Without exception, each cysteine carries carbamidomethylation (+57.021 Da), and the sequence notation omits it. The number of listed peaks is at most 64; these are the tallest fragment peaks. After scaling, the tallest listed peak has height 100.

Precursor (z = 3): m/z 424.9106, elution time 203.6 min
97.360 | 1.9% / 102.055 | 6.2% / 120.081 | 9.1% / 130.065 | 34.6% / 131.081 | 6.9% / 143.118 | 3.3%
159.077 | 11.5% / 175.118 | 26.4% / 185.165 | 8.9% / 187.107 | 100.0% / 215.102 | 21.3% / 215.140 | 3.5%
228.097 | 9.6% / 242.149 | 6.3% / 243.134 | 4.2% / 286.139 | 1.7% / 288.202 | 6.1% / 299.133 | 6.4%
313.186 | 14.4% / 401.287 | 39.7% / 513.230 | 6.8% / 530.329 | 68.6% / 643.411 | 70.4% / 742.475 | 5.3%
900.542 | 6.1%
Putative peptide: DVASSAVLELIR (confidence 99%)
Modifications: none | Molecular formula: C55H97N15O19 | Monoisotopic mass: 1271.7085 Da | Cleavages seen: 9 of 11 | From protein: Phenylalanine--tRNA ligase beta subunit (pheT, Q88K22) | Position in protein: 715-726 | Precursor neutral mass: 1271.710 Da | Order not fixed by the main ion series: D1-V2, S5-A6
Peaks accounted for: imm(E) 102.055; int(AS-CO) 131.081; int(AS) 159.077; y1 175.118; a2 187.107; b2 215.102; int(LE-CO) 215.140; int(LE) 243.134; b3 286.139; y2 288.202; y3 401.287; b6-H2O 513.230; y4 530.329; y5 643.411; y6 742.475; y8 900.542

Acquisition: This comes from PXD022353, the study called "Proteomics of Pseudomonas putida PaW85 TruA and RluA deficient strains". Taxonomy: Pseudomonas putida KT2440. Recorded for this sample: strain: PaW85 (KT2440 isogenic); material: whole cells; genotype: truA deletion; medium: M9 glucose + casamino acids; time: mid-log phase. Protease for the digest: trypsin. Data were collected on LTQ Orbitrap XL.